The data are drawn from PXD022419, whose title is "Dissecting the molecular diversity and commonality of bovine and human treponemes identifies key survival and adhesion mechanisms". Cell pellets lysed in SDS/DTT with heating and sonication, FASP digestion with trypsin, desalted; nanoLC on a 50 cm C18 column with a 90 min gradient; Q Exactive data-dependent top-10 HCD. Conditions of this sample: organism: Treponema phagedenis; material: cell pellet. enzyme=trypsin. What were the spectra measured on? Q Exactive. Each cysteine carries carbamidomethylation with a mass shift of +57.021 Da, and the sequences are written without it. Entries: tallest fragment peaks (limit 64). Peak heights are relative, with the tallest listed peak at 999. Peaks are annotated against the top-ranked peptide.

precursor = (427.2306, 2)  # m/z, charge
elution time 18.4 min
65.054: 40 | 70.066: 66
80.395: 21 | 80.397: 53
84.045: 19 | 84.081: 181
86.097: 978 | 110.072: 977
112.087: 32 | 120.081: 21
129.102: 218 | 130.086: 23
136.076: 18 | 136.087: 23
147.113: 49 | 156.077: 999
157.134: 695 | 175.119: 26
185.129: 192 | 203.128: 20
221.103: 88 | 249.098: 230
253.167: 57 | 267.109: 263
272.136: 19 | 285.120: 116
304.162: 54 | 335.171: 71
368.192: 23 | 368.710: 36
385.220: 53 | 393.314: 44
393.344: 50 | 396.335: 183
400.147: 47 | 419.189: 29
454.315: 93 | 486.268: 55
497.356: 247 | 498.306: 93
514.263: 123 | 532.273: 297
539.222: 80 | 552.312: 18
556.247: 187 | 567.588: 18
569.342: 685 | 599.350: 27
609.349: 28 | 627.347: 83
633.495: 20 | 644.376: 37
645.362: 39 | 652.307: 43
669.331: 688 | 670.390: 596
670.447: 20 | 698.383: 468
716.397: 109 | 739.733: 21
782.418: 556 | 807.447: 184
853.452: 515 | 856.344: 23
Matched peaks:
156.077,y1
285.120,y2
400.147,y3
556.247,y4
669.331,y5
335.171,y5 2+
782.418,y6
185.129,b2
454.315,b4
569.342,b5
698.383,b6
267.109,y2-H2O
539.222,y4-NH3
652.307,y5-NH3
552.312,b5-NH3
157.134,a2
670.390,a6
853.452,prec
272.136,int(RD)
385.220,int(IRD)
498.306,int(LIRD)
514.263,int(IRDE)
84.045,imm E-H2O
86.097,imm L/I
110.072,imm H
112.087,imm R-NH3
Putative peptide: ALIRDEH [99%]
Modifications: none
Precursor error: +1.5 ppm
Matched intensity: 76%
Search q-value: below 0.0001